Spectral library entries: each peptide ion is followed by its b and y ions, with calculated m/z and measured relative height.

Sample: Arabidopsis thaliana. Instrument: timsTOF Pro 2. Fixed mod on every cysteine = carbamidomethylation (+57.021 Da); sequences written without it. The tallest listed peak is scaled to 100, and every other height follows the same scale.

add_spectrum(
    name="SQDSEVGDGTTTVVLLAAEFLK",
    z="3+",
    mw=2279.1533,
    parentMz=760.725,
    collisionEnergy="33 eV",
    mass=[407.265, 536.308, 547.199, 607.345, 678.382, 791.466, 818.316, 867.488, 875.338, 904.550, 976.385, 1003.619, 1102.687, 1178.481, 1277.549],
    rel_int=[6, 100, 6, 54, 70, 70, 43, 84, 77, 47, 28, 64, 41, 51, 51],
    label=["y3", "y4", "b5", "y5", "y6", "y7", "b8", "y17^2", "b9", "y8", "b10", "y9", "y10", "b12", "b13"]
)

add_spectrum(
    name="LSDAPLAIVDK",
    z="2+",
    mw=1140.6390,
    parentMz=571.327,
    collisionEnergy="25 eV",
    mass=[316.150, 361.208, 387.187, 474.292, 658.413, 755.466, 826.503, 941.530, 1028.562],
    rel_int=[65, 36, 46, 38, 43, 100, 45, 50, 4],
    label=["b3", "y3", "b4", "y4", "y6", "y7", "y8", "y9", "y10"]
)

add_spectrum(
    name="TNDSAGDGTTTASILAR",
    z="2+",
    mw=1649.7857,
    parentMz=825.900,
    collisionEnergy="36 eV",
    mass=[331.125, 359.240, 418.157, 489.194, 546.215, 661.242, 731.441, 832.489, 933.536, 990.558, 1021.407, 1092.444, 1105.585, 1162.606, 1233.643, 1320.675, 1435.702],
    rel_int=[77, 54, 91, 100, 52, 46, 72, 83, 13, 50, 66, 63, 50, 44, 32, 55, 46],
    label=["b3", "y3", "b4", "b5", "b6", "b7", "y7", "y8", "y9", "y10", "b11", "b12", "y11", "y12", "y13", "y14", "y15"]
)

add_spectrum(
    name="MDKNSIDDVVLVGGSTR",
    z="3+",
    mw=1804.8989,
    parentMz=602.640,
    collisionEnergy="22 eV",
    mass=[420.220, 460.195, 477.242, 509.729, 576.245, 576.310, 615.805, 665.340, 689.329, 689.394, 788.462, 1117.519],
    rel_int=[64, 69, 100, 38, 31, 57, 19, 46, 37, 12, 38, 27],
    label=["y4", "b8^2", "y5", "b9^2", "b5", "y6", "b11^2", "b12^2", "b6", "y7", "y8", "b10"]
)